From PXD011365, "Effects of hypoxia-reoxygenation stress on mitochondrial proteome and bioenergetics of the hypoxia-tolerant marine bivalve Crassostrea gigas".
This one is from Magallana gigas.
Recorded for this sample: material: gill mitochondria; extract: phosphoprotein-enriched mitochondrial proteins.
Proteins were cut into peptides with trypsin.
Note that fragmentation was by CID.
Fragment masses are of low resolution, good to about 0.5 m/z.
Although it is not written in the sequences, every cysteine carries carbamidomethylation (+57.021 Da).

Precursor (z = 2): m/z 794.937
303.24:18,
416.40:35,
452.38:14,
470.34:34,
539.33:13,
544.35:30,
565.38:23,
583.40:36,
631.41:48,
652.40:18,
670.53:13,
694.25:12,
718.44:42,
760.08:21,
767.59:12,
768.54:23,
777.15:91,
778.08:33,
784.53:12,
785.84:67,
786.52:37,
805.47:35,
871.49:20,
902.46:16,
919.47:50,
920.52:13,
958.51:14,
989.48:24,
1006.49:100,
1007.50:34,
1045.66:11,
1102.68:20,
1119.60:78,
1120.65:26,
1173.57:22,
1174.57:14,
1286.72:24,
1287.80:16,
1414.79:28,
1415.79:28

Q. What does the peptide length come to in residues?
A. A total of 15 residues.

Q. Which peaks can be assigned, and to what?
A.
303.24: y2
416.40: y3
544.35: y4
631.41: y5
718.44: y6
805.47: y7
919.47: y8
1006.49: y9
1119.60: y10
470.34: b5
583.40: b6
670.53: b7
784.53: b8
871.49: b9
958.51: b10
1045.66: b11
1173.57: b12
1286.72: b13
1414.79: b14
902.46: y8-NH3
989.48: y9-NH3
1102.68: y10-NH3
452.38: b5-H2O
565.38: b6-H2O
652.40: b7-H2O or y12++
785.84: prec-H2O++
920.52: y8 isotope
1007.50: y9 isotope
1120.65: y10 isotope
1174.57: b12 isotope
1287.80: b13 isotope
1415.79: b14 isotope

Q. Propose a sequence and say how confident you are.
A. LATAILSNSSSQLQR [high, 99%]

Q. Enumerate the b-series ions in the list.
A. b5, b6, b7, b8, b9, b10, b11, b12, b13 and b14.

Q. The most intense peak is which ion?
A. The ion y9 accounts for m/z 1006.49: the last 9 residues (SNSSSQLQR), charge 1+.

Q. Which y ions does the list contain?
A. y2, y3, y4, y5, y6, y7, y8, y9 and y10.